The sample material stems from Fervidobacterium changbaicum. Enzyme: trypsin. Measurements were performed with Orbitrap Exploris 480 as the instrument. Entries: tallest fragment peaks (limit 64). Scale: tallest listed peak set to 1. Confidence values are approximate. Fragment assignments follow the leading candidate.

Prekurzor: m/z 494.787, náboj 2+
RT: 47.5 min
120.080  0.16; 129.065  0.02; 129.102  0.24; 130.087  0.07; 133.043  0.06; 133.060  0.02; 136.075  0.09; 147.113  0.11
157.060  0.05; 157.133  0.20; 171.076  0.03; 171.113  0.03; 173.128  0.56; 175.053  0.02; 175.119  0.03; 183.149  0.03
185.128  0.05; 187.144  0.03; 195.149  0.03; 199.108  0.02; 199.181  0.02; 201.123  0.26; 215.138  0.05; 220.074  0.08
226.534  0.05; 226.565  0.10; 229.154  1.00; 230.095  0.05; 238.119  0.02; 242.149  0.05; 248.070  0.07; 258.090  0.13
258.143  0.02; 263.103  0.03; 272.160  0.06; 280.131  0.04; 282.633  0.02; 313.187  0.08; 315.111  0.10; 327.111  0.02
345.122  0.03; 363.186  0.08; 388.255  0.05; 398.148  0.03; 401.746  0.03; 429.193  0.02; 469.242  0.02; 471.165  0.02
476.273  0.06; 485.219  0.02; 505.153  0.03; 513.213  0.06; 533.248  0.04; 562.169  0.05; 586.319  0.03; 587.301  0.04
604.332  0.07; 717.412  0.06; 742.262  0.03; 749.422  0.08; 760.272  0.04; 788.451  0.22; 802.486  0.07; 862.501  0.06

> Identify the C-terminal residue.
K, lysine.

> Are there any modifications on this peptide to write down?
No modification to report.

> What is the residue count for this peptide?
Number of residues: 9.

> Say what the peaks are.
y(1) +K 147.113; y(3) +SE 363.186; y(4) +I 476.273; y(5) +Q 604.332; y(6) +I 717.412; y(7) +A 788.451; b(2) +SL 201.123; b(3) +A 272.160; y(1)-H2O 129.102; y(1)-NH3 130.087; y(2)-H2O 258.143; y(5)-H2O 586.319; y(5)-NH3 587.301; a(2) 173.128; internal AIQ 313.187

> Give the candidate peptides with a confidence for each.
SLAIQISEK
Est. probability: 99%

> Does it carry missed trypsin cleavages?
Missed cleavages: none.

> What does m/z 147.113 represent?
It is y(1) at m/z 147.113: the last residue (K), charge 1+.